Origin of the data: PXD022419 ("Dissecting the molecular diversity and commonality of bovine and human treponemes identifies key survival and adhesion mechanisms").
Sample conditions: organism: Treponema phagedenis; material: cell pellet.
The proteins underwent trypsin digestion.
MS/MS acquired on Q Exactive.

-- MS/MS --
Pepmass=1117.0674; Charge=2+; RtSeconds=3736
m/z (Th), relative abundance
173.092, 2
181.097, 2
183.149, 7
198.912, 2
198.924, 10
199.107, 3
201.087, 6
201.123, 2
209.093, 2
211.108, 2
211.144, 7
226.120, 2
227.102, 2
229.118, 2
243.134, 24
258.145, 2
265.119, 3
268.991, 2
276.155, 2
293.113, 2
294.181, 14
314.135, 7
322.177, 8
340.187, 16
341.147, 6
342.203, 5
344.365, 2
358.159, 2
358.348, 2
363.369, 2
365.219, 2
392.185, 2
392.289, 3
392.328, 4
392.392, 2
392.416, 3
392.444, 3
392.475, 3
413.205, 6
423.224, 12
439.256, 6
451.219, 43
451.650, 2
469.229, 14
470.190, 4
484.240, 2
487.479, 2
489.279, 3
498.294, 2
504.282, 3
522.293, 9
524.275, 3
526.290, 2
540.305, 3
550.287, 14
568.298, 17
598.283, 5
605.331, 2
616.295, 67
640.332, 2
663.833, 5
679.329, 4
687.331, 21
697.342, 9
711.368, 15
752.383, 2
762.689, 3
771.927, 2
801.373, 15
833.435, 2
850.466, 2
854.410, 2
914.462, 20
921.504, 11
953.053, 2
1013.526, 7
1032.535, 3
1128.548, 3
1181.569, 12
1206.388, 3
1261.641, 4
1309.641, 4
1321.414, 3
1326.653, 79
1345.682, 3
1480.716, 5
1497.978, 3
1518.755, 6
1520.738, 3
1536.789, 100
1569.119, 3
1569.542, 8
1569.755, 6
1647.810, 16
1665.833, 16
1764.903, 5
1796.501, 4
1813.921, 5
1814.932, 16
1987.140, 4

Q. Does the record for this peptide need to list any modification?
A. None to report.

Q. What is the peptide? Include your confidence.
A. EPIEVEPLPTDVLNAPQDEK [0.99]

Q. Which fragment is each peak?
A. 1536.789: y14, 1326.653: y12, 616.295: y5, 451.219: b4-H2O, 243.134: IE internal, 687.331: y6, 914.462: y8, 568.298: b5, 340.187: b3, 1647.810: y15-H2O, 1665.833: y15, 711.368: y13-H2O^2, 801.373: y7, 550.287: b5-H2O, 469.229: b4, 697.342: b6, 322.177: b3-H2O, 1013.526: y9, 183.149: PI-CO internal, 211.144: PI internal, 314.135: PTD internal, 341.147: PQD internal, 413.205: PTDV internal, 439.256: PIEV internal, 598.283: y5-H2O, 342.203: IEV internal, 663.833: y12^2, 1764.903: y16, 470.190: PQDE internal, 679.329: b6-H2O, 1128.548: y10, 524.275: PLPTD internal, 199.107: a2, 540.305: a5, 276.155: y2, 229.118: EV internal, 201.123: EV-CO internal, 640.332: PTDVLN internal, 209.093: b2-H2O, 526.290: PTDVL internal, 258.145: y2-H2O, 226.120: PQ internal, 227.102: b2, 358.159: EVE internal, 211.108: EV-H2O internal

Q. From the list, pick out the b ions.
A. b2, b3, b4, b5 and b6.

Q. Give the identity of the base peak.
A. For m/z 1536.789, the assignment is y14: the last 14 residues (PLPTDVLNAPQDEK), charge 1+.

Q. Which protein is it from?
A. Treponemal membrane protein A (tmpA, P29721, Treponema phagedenis), residues 288 to 307 (not unique: other genes encoding it, 1).